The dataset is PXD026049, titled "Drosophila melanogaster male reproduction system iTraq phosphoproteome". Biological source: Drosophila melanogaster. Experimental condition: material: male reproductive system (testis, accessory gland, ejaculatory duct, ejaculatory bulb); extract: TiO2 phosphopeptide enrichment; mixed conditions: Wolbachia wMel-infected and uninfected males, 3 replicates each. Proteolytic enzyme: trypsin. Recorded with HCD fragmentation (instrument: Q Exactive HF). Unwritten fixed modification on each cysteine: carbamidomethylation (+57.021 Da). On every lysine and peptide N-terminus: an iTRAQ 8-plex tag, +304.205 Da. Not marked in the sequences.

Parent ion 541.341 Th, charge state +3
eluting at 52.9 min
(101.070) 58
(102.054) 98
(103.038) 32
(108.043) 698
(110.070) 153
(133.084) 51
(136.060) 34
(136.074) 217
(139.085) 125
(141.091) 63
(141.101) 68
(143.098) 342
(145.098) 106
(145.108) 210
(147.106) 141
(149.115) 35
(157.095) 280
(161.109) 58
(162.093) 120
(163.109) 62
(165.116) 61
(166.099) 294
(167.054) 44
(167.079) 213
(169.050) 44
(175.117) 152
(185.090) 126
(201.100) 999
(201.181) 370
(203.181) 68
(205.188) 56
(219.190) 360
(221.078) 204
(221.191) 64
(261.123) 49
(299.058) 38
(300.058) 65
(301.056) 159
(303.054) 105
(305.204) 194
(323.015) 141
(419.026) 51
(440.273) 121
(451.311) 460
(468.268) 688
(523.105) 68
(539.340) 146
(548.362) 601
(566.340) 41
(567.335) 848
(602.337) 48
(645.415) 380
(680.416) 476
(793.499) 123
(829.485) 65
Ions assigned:
y1 +K	451.311
y2 +P	548.362
y3 +P	645.415
b1 +Y	468.268
b2 +V	567.335
b3 +I	680.416
b4 +I	793.499
a1	440.273
a2	539.340
imm Y	136.074
Rank 1: YVIIPSPPK
Assignment confidence: 99%
Other candidates: none found
Modifications: only the fixed ones | Matched intensity: 37% | Cleavages seen: 7 of 8 | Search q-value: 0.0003 | Measured neutral mass: 1621.001 Da